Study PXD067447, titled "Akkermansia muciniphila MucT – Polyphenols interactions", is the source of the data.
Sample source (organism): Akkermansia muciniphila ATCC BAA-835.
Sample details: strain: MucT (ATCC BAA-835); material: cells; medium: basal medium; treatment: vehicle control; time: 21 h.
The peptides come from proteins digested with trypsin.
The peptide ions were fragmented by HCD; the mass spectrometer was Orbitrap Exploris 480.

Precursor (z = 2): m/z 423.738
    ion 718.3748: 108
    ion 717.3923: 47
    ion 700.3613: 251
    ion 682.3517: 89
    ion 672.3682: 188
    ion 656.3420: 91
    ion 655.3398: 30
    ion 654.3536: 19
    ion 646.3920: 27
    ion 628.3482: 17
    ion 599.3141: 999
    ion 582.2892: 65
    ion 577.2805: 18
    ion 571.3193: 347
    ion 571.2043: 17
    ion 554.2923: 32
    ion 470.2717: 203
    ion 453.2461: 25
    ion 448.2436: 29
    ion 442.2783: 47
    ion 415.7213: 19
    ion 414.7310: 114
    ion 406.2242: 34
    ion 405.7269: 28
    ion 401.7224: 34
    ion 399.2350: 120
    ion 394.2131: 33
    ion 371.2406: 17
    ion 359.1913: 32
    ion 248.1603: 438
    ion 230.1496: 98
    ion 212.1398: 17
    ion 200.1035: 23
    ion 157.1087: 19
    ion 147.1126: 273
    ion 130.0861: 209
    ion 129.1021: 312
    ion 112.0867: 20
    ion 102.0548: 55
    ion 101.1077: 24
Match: RIEAETK
Confidence: confident, 99%
Alternative assignments: none
Formula: C35H63N11O13
Monoisotopic mass: 845.4607 Da
Explained intensity: 87%
Bond coverage: 5 of 6
Taxon: Akkermansia muciniphila
Measured neutral mass: 845.461 Da
Residues the ladder does not order: R1-I2
Peak labels:
y1 +K: 147.1126
y2 +T: 248.1603
y4 +AE: 448.2436
y5 +E: 577.2805
b3 +RIE: 399.2350
b4 +A: 470.2717
b5 +E: 599.3141
b6 +T: 700.3613
y1-H2O: 129.1021
y1-NH3: 130.0861
y2-H2O: 230.1496
y3-H2O: 359.1913
b4-NH3: 453.2461
b5-NH3: 582.2892
b6-H2O: 682.3517
a3: 371.2406
a4: 442.2783
a5: 571.3193
a6: 672.3682
p-H2O(2+): 414.7310
imm. K: 101.1077
imm. E: 102.0548
imm. R-NH3: 112.0867